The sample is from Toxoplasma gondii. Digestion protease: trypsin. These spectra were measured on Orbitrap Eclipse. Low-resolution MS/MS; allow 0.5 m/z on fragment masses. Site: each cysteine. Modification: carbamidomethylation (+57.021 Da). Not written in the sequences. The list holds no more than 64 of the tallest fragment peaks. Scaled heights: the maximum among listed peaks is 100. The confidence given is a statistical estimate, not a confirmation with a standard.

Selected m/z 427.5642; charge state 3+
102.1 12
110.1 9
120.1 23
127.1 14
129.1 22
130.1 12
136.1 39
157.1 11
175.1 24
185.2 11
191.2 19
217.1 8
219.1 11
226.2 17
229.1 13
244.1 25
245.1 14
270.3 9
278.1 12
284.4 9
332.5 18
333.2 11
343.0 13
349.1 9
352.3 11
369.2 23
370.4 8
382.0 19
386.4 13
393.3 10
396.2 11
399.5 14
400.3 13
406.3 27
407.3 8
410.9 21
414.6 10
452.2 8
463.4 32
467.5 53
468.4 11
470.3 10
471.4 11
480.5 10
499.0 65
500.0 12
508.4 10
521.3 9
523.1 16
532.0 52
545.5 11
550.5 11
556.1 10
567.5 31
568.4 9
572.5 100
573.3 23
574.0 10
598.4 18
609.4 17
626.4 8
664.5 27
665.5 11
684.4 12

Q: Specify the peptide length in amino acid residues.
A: Number of residues: 11.

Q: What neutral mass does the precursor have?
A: Multiplying (m/z − 1.00728) by 3 gives a neutral mass of 1279.671 Da.

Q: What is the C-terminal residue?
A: Residue: arginine (R).

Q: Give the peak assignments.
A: 175.1 is y1 +R; 369.2 is y3 +PP; 470.3 is y4 +T; 284.4 is y5++ +P; 664.5 is y6 +P; 410.9 is y7++ +R; 467.5 is y8++ +L; 532.0 is y9++ +E; 219.1 is b2 +M[Oxidation]A; 406.3 is b7++; 120.1 is a1; 191.2 is a2; 567.5 is y10++ or y5; 370.4 is y3 M+1; 665.5 is y6 M+1

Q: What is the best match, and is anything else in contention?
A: M[Oxidation]AELRPPTPPR (0.99)

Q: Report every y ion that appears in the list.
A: y1, y3, y4, y5, y6, y7, y8 and y9.

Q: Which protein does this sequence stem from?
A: Serine/threonine-protein phosphatase (TGME49_290170, S8GHS2), residues 907 to 917.

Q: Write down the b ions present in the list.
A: b2 and b7.

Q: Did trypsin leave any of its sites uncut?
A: None were missed.